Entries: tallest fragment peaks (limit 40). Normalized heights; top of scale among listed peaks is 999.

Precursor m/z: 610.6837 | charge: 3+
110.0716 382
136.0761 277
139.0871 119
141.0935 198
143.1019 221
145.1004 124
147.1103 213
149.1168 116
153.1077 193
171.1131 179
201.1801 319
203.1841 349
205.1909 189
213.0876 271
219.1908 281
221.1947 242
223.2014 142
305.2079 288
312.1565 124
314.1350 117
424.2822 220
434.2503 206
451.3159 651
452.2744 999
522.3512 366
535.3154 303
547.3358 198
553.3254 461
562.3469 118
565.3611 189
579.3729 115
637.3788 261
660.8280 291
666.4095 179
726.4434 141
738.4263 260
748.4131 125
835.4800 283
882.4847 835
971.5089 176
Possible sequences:
- (itraq8)-FTITDLPTDAK(itraq8) (prob. 0.99)
Calculated monoisotopic mass: 1829.0396 Da
Error: -5.6 ppm
Backbone bonds with an ion: 9 of 10
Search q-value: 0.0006
Order taken from the database: T4-D5
Fragment ions: 451.3159 y1 +K(itraq8), 522.3512 y2 +A, 637.3788 y3 +D, 738.4263 y4 +T, 835.4800 y5 +P, 452.2744 b1 +(itraq8)-F, 553.3254 b2 +T, 666.4095 b3 +I, 882.4847 b5 +TD, 535.3154 b2-H2O, 424.2822 a1, 314.1350 internal-PTD

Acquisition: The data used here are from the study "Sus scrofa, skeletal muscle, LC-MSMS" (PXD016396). Taxonomy: Sus scrofa domesticus. Experimental condition: run type: fraction series; strain: Duroc x Landrace x Large White crossbred; material: longissimus dorsi skeletal muscle; multiplexed diets: control (1.31% lysine), lysine deficiency (0.83% lysine), lysine rescue, pooled reference; fraction: 14. Digestion protease: trypsin. Acquired on Orbitrap Fusion with HCD.